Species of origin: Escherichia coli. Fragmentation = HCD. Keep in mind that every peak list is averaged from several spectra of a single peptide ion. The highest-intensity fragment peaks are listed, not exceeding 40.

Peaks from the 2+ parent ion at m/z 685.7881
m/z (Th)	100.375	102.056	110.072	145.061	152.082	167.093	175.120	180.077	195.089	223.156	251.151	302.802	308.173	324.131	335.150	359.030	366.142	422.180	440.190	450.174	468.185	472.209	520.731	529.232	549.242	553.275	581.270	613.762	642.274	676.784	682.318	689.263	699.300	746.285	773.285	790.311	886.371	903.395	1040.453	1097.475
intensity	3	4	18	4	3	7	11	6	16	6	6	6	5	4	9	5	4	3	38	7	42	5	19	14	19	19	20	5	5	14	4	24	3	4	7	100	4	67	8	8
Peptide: SGEGHITC[Carbamidomethyl]GHC[Carbamidomethyl]R
Chance of being right: 0.99
PTMs: carbamidomethylation on C8 and carbamidomethylation on C11
Theoretical neutral mass: 1369.5616 Da
Bonds covered: 11 of 11
Protein: L-threonine 3-dehydrogenase (tdh, P07913)
Residues: 86-97
Residues the ladder does not order: none
Fragment matches: {"immonium E": 102.056, "immonium H": 110.072, "b2": 145.061, "internal-GH-28": 167.093, "y1": 175.120, "internal-GH": 195.089, "internal-HI-28": 223.156, "internal-HI": 251.151, "internal-GHI": 308.173, "internal-EGH": 324.131, "y2": 335.150, "a5": 440.190, "b5": 468.185, "y3": 472.209, "y8^2": 520.731, "y4": 529.232, "y9^2": 549.242, "a6": 553.275, "b6": 581.270, "y10^2": 613.762, "y11^2": 642.274, "p-18^2": 676.784, "b7": 682.318, "y5": 689.263, "y6-17": 773.285, "y6": 790.311, "y7-17": 886.371, "y7": 903.395, "y8": 1040.453, "y9": 1097.475}